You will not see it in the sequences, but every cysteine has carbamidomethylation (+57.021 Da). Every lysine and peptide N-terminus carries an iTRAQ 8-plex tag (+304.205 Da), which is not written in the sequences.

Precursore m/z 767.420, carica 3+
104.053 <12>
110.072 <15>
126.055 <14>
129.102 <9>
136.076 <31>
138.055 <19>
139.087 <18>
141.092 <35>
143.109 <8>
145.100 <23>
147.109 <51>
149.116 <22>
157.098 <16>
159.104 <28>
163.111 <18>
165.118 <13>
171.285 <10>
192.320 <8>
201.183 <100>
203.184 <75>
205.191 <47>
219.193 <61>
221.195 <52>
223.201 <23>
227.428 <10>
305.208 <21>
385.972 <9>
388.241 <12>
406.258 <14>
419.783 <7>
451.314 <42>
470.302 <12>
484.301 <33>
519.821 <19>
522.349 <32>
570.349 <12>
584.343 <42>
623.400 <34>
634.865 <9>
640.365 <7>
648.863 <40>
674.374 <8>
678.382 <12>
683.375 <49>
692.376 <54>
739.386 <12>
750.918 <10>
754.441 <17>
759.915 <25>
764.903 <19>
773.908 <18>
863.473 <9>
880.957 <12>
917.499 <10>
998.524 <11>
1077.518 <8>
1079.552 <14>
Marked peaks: 451.314: y_1 +K, 522.349: y_2 +A, 623.400: y_3 +T, 754.441: y_4 +M, 917.499: y_5 +Y, 406.258: b_1 +T, 419.783: b_2^2+ +K, 484.301: b_3^2+ +E, 519.821: b_4^2+ +A, 584.343: b_5^2+ +E, 648.863: b_6^2+ +E, 692.376: b_7^2+ +S, 773.908: b_8^2+ +Y, 683.375: b_7-H2O^2+, 764.903: b_8-H2O^2+, 880.957: b_10-H2O^2+, 104.053: M immonium, 136.076: Y immonium, 305.208: cleaved tag
Plausible peptides: {"TKEAEESYMTAK": 0.99}
Elemental formula: C79[13C]21H166N23[15N]3O32S | Monoisotopic mass: 2299.2498 Da | Backbone bonds with an ion: 11 of 11 | Stretches of unproven order: none

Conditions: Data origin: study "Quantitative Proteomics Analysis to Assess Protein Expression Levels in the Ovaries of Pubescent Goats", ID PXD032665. Sample species: Capra hircus. Sample details: strain: Anhui white goat; material: ovary; itraq mix: prepubertal and pubertal ovaries. The protein sample was treated with trypsin for digestion. Instrument used: Q Exactive HF.